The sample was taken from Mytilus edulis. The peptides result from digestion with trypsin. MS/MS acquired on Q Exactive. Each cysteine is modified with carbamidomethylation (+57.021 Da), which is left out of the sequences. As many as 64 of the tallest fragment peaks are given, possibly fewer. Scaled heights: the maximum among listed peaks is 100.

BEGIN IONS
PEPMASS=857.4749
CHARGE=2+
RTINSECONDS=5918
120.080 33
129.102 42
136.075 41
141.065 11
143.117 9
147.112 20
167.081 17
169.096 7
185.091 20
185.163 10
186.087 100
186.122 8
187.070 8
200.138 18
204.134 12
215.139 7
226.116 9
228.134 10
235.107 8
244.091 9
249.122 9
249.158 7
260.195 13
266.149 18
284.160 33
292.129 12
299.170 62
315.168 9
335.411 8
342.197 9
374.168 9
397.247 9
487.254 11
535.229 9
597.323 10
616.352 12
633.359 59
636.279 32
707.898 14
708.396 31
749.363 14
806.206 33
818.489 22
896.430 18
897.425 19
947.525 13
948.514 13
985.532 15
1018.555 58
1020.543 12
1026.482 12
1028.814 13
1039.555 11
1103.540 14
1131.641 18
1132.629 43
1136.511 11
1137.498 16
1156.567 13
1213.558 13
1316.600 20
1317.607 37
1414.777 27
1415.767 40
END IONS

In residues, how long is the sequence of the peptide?
Its length is 16 residues.

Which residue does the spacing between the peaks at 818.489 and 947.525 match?
With a residue mass of 129.043, glutamate (E) matches the gap of 129.036.

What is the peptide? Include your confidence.
ADIPSVIAEGKPFEIK (0.99)

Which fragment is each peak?
- 120.08: imm. F
- 129.10: y1-H2O
- 147.11: y1
- 187.07: b2
- 260.20: y2
- 266.15: PSV-H2O internal
- 284.16: PSV internal
- 315.17: EGK internal
- 374.17: PFE internal
- 397.25: IPSV internal
- 487.25: PFEI internal
- 597.32: PSVIAE internal
- 633.36: y5
- 707.90: y13++
- 818.49: y7
- 947.53: y8
- 1018.56: y9
- 1131.64: y10
- 1414.78: y13

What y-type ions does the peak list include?
y1, y2, y5, y7, y8, y9, y10 and y13.

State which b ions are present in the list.
b2.

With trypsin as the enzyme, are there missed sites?
The peptide contains none.

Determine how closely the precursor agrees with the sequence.
m/z (calc) = 857.4747; error = +0.2 ppm.